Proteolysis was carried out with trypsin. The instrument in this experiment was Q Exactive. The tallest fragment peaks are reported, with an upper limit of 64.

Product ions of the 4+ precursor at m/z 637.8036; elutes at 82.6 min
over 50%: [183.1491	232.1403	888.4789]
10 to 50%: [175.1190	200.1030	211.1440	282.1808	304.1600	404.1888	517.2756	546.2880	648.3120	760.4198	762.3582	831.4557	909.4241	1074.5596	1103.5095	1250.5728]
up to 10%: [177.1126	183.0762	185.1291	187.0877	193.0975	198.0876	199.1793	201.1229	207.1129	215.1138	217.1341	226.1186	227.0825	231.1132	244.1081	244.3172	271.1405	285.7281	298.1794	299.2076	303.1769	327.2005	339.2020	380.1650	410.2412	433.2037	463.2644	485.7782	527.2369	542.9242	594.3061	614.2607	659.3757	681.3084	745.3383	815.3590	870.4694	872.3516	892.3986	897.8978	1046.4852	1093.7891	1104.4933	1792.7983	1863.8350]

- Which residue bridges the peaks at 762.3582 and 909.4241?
  The step is 147.0659; phenylalanine (F) has residue mass 147.0684 and matches it.

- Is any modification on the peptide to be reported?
  No, none to report.

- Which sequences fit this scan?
  GAFPLAQAYGGHQFGHFNMLGDGR
Reliability: 0.99

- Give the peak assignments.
  175.1190 is y1, 215.1138 is y2-17, 232.1403 is y2, 271.1405 is int(AQA), 282.1808 is int(PLA), 380.1650 is int(GGHQ), 404.1888 is y4, 410.2412 is int(PLAQ), 517.2756 is y5, 648.3120 is y6, 681.3084 is y12-17^2, 762.3582 is y7, 892.3986 is y8-17, 909.4241 is y8, 1046.4852 is y9, 1103.5095 is y10, 1250.5728 is y11, 1792.7983 is y16, 1863.8350 is y17
Likely also present: SLWGATLIEER (2+), giving 201.1229 is b2, 304.1600 is y2, 433.2037 is y3, 546.2880 is y4, 659.3757 is y5, 760.4198 is y6, 831.4557 is y7, 888.4789 is y8, 1074.5596 is y9